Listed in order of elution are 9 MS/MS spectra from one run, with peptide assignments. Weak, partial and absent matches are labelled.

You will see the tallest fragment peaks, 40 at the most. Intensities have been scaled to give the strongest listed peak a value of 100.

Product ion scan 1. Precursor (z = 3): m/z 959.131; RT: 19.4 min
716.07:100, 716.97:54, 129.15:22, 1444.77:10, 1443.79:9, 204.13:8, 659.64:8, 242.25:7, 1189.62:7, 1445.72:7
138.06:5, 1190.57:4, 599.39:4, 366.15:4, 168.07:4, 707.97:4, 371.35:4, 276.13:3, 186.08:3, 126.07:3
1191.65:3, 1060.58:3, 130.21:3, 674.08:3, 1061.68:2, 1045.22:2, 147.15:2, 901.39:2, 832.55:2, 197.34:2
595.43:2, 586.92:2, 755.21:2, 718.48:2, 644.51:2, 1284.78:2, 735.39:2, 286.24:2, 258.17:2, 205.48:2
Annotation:
ion	m/z
y1 +K	147.15
y13	1444.77
b2 +EQ	258.17
b3 +I	371.35
b13²⁺	716.07
y1-H2O	129.15
y13 13C	1445.72
Candidate: EQIPTGEKGDEC[Carbamidomethyl]SDYGKISPLSVHTK
Probability correct: 90%
Modifications: carbamidomethylation on C12 | Elemental formula: C122H195N33O45S | Share of listed intensity explained: 47% | Order not shown by the fragments: E1-Q2, P4-S13, D14-T25

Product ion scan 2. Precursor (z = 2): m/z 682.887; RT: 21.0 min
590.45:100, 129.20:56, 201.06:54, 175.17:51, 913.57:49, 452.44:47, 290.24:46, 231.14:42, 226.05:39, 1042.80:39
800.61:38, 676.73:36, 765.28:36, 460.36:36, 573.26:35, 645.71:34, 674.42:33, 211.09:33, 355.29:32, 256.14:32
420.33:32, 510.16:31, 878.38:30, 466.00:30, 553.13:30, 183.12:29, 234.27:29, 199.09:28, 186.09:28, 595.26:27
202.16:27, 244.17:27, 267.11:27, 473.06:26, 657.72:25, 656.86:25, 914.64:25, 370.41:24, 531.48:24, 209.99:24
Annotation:
ion	m/z
y1 +R	175.17
y2 +D	290.24
y4 +AV	460.36
y5 +L	573.26
y7 +QV	800.61
y8 +L	913.57
y9 +E	1042.80
y10²⁺ +H	590.45
b2 +GK	186.09
b4 +HE	452.44
y8 13C	914.64
Candidate: GKHELQVLAVDR
Probability correct: 99%
Modifications: none | Elemental formula: C59H101N19O18 | Share of listed intensity explained: 35% | Order not shown by the fragments: G1-K2, Q6-V7, A9-V10

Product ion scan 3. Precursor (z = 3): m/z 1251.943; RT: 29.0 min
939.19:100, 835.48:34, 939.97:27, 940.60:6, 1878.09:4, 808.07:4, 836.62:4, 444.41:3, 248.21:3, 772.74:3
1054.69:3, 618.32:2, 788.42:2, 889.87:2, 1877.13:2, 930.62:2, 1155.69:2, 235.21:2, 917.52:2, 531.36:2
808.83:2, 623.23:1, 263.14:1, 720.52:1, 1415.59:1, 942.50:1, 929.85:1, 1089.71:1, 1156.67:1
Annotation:
ion	m/z
y17	1878.09
b10	930.62
b19	1877.13
b19²⁺	939.19
b5-H2O	444.41
Candidate: FTGVGVSKGPLNSESSNQSLC[Carbamidomethyl]SVGSLSDKEVETPEK
Probability correct: 60%
Lower-ranked matches: RFVSQTNGNLYIANVEASDKGNYSC[Carbamidomethyl]FVSSPSITK, 5%
More than one sequence is compatible with the scan.

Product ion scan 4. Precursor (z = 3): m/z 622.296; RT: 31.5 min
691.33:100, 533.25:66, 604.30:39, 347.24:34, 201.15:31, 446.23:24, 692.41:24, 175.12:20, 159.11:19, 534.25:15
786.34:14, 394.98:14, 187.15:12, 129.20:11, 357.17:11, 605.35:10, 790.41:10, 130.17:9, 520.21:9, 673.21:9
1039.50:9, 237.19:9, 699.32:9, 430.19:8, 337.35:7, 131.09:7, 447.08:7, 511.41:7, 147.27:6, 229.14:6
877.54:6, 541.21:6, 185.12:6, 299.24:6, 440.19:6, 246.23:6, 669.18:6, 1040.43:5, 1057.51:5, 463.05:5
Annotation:
ion	m/z
y1 +R	175.12
y3²⁺ +PP	185.12
b2 +EG	187.15
b4 +YL	463.05
b10²⁺	604.30
b12²⁺ +SS	691.33
a2	159.11
Candidate: EGYLEYQQVPSSDPPR
Probability correct: 55%
Lower-ranked matches: KQEEEETMQQATWVK, 15%
More than one sequence is compatible with the scan.

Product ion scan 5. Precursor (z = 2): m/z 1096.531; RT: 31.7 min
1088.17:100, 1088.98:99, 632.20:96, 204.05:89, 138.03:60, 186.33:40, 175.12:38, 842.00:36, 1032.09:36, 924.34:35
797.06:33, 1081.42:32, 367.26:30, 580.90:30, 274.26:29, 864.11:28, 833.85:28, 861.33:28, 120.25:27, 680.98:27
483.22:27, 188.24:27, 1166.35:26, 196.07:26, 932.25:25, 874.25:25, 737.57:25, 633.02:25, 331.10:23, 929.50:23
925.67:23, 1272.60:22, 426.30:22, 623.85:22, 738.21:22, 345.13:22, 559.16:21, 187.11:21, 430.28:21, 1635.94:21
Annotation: none
Candidate: unidentified

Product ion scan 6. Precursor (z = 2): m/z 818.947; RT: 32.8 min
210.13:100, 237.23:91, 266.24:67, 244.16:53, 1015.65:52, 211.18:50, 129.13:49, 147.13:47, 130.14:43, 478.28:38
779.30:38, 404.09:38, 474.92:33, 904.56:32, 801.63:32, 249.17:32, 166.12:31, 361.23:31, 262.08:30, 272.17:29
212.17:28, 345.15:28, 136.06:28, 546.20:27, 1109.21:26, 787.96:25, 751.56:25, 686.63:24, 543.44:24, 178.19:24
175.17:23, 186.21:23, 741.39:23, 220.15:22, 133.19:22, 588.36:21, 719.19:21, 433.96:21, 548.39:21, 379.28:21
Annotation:
ion	m/z
y1 +K	147.13
y3 +PT	345.15
y6 +IM[Oxidation]N	719.19
y13²⁺	686.63
b2 +HQ	266.24
b3 +L	379.28
b4 +V	478.28
y1-H2O	129.13
y5-H2O	588.36
y14-H2O²⁺	741.39
b2-NH3	249.17
b3-H2O	361.23
Candidate: HQLVGGNLVIM[Oxidation]NPTK
Probability correct: 90%
Modifications: oxidation on M11 | Elemental formula: C71H121N21O21S | Share of listed intensity explained: 29% | Order not shown by the fragments: H1-Q2, G5-V9, I10-N12, P13-T14

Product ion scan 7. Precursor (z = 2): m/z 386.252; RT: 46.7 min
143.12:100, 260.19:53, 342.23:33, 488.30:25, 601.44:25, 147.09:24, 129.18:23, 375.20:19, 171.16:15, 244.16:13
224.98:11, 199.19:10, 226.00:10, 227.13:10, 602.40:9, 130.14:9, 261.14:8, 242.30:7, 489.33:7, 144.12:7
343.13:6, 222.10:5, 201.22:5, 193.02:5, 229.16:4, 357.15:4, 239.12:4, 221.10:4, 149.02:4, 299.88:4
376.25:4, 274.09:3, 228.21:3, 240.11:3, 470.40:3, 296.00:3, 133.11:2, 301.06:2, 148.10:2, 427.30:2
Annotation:
ion	m/z
y1 +K	147.09
y2 +L	260.19
y3 +D	375.20
y4 +L	488.30
y5 +I	601.44
b2 +GL	171.16
y1-H2O	129.18
a2	143.12
y3 13C	376.25
y4 13C	489.33
y5 13C	602.40
Candidate: GLILDLK
Probability correct: 85%
Modifications: none | Elemental formula: C36H66N8O10 | Share of listed intensity explained: 62% | Order not shown by the fragments: G1-L2

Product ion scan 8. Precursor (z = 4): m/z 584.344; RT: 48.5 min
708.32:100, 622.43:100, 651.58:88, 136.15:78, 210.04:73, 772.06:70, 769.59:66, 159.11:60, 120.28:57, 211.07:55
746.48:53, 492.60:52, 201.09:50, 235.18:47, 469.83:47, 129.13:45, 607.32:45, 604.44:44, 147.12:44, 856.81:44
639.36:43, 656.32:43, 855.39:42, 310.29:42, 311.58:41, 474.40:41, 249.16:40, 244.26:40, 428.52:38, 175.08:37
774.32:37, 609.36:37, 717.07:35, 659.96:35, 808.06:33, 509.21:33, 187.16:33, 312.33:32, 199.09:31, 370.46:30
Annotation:
ion	m/z
y1 +R	175.08
y3 +RP	428.52
y5 +PP	622.43
y12²⁺	659.96
b4²⁺	249.16
b6²⁺ +LE	370.46
b11²⁺	651.58
b12²⁺ +L	708.32
b13²⁺ +Q	772.06
a1	129.13
immonium Y	136.15
Candidate: RRLALENYITALQAVPPRPR
Probability correct: 99%
Modifications: none | Elemental formula: C104H176N34O27 | Share of listed intensity explained: 34% | Order not shown by the fragments: R1-A4, L5-E6, N7-Y8, I9-A11, A14-V15, R18-P19

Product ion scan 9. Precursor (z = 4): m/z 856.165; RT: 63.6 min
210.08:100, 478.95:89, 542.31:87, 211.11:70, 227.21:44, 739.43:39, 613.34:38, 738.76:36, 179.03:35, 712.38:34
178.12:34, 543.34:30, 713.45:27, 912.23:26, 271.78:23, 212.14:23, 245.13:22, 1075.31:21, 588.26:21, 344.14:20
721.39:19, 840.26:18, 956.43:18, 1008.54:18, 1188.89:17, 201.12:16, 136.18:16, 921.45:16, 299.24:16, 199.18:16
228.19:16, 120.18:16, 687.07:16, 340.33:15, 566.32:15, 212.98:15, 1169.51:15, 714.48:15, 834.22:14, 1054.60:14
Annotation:
ion	m/z
y5	542.31
y5²⁺	271.78
y6 +A	613.34
y7 +V	712.38
y9 +PM[Oxidation]	956.43
y9²⁺	478.95
y21²⁺	1075.31
b3 +VQA	299.24
b14²⁺	721.39
b2-H2O	210.08
immonium F	120.18
y5 13C	543.34
Candidate: VQALNDMGFAPEPAVVMGHSGEDLPM[Oxidation]VAPGNVR
Probability correct: 85%
Modifications: oxidation on M26 | Elemental formula: C147H233N41O47S3 | Share of listed intensity explained: 43% | Order not shown by the fragments: V1-A3, L4-E12, P13-A14, V15-L24, P25-M26, P29-R33

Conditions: Species: Homo sapiens. Experimental condition: material: cerebrospinal fluid; time: first demyelinating attack. Enzyme used for proteolysis: trypsin. Instrument | Orbitrap Fusion. Fragment m/z values are accurate only to about 0.5.